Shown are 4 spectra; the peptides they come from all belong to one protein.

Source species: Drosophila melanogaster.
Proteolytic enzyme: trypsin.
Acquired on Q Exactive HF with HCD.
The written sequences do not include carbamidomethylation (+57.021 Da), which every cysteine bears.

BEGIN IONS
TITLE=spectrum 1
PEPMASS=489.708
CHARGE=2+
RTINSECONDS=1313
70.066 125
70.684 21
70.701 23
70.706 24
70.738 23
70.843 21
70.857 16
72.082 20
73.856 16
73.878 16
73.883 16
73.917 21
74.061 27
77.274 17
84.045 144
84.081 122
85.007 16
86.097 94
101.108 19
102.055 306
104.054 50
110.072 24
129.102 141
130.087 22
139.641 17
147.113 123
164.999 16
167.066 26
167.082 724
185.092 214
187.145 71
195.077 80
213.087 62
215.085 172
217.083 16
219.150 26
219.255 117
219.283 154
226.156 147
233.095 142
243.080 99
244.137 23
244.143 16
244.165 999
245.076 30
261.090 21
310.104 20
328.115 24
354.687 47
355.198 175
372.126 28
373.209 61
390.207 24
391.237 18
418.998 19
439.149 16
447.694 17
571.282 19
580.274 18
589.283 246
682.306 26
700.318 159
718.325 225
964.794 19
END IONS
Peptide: EMETDEPK
Confidence: 99%
Peaks accounted for: y2+ 244.17 | a1+ 102.06 | y5+ 589.28 | y6+ 718.33 | y3-H2O+ 355.20 | y6-H2O+ 700.32 | y2-H2O+ 226.16 | imm E-H2O 84.05 | a2+ 233.10 | y1-H2O+ 129.10 | imm P 70.07 | y1+ 147.11 | imm K-NH3 84.08 | b2-H2O+ 243.08 | y3+ 373.21 | imm M 104.05 | internal-DE 245.08 | b3-H2O+ 372.13 | imm T 74.06 | y1-NH3+ 130.09 | b2+ 261.09 | imm K 101.11 | internal-TD 217.08

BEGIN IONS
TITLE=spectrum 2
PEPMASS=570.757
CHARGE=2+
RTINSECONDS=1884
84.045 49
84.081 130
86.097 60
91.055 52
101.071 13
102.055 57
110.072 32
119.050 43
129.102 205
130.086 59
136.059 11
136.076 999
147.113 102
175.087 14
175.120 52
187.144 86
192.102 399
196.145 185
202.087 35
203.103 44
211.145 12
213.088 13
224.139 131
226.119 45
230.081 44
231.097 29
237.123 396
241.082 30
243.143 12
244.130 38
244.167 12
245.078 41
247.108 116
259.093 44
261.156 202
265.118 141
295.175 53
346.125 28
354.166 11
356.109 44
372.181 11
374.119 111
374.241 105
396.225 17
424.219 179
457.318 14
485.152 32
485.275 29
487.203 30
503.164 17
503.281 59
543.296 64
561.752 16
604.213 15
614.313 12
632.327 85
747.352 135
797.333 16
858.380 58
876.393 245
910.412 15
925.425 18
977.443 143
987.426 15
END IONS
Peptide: YTEDEELNK
Confidence: 99%
Peaks accounted for: imm Y 136.08 | a2+ 237.12 | y7+ 876.39 | y1-H2O+ 129.10 | y2+ 261.16 | y8+ 977.44 | b2+ 265.12 | y6+ 747.35 | imm K-NH3 84.08 | b2-H2O+ 247.11 | internal-EDE 374.12 | y3+ 374.24 | y1+ 147.11 | y5+ 632.33 | imm L/I 86.10 | y4+ 503.28 | y1-NH3+ 130.09 | y7-H2O+ 858.38 | imm E 102.06 | imm E-H2O 84.05 | internal-TE-CO 203.10 | internal-EE 259.09 | internal-EDE-H2O 356.11 | internal-ED 245.08 | y2-NH3+ 244.13 | internal-DEEL 487.20 | internal-EE-H2O 241.08 | internal-TE 231.10 | y4-H2O+ 485.28 | internal-TED 346.13 | internal-EDEE 503.16 | p-H2O++ 561.75 | internal-TE-H2O 213.09 | y4-H2O++ 243.14 | y5-H2O+ 614.31

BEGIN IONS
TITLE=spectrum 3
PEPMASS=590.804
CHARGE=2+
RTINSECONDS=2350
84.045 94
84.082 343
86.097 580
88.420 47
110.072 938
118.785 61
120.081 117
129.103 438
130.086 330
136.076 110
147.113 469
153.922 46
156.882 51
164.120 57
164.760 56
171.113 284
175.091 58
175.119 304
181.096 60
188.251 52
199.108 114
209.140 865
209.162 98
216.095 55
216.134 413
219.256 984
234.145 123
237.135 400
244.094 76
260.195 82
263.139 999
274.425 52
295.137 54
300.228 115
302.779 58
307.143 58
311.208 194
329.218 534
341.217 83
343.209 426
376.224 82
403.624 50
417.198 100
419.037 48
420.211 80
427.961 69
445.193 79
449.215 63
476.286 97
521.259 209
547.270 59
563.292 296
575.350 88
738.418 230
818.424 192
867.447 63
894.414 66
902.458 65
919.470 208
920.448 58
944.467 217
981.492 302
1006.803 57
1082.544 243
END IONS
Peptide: HVYFITGESK
Confidence: 99%
Peaks accounted for: imm H 110.07 | a2+ 209.14 | imm L/I 86.10 | y1+ 147.11 | y1-H2O+ 129.10 | y2-H2O+ 216.13 | b2+ 237.14 | imm K-NH3 84.08 | y1-NH3+ 130.09 | y8+ 944.47 | y5+ 521.26 | b7+ 818.42 | y2+ 234.15 | imm F 120.08 | imm Y 136.08 | imm E-H2O 84.05 | y4+ 420.21 | b4+ 547.27

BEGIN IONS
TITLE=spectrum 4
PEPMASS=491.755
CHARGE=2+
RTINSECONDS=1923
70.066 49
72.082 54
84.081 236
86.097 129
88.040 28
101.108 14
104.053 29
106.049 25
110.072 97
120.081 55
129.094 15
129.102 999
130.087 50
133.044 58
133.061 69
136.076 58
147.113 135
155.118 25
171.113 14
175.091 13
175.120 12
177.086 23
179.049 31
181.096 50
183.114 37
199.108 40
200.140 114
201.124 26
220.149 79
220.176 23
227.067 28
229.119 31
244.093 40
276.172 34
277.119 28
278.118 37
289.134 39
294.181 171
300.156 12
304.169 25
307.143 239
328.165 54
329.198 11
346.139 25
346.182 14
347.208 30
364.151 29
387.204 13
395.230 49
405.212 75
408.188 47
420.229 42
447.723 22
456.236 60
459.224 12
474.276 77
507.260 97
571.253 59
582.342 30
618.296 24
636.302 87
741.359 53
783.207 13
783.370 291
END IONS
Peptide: AKFESLCK
Confidence: 99%
Peaks accounted for: y1-H2O+ 129.10 | y6+ 783.37 | y2+ 307.14 | imm K-NH3 84.08 | y1+ 147.11 | imm L/I 86.10 | b2+ 200.14 | y4+ 507.26 | y5+ 636.30 | internal-KFE 405.21 | y7++ 456.24 | imm C(cam) 133.04 | imm F 120.08 | y1-NH3+ 130.09 | y3+ 420.23 | y2-H2O+ 289.13 | b2-NH3+ 183.11 | b3+ 347.21 | internal-FES 364.15 | internal-FES-H2O 346.14 | y5-H2O+ 618.30 | y7-NH3++ 447.72 | imm K 101.11 | internal-KFE-H2O 387.20 | b4-NH3+ 459.22 | b3-H2O+ 329.20

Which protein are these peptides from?
Heat shock protein 83 (Hsp83, P02828).

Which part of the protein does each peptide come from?
EMETDEPK (235-242), YTEDEELNK (269-277), HVYFITGESK (475-484), AKFESLCK (551-558).

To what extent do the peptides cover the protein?
35 of 717 residues; coverage 5%.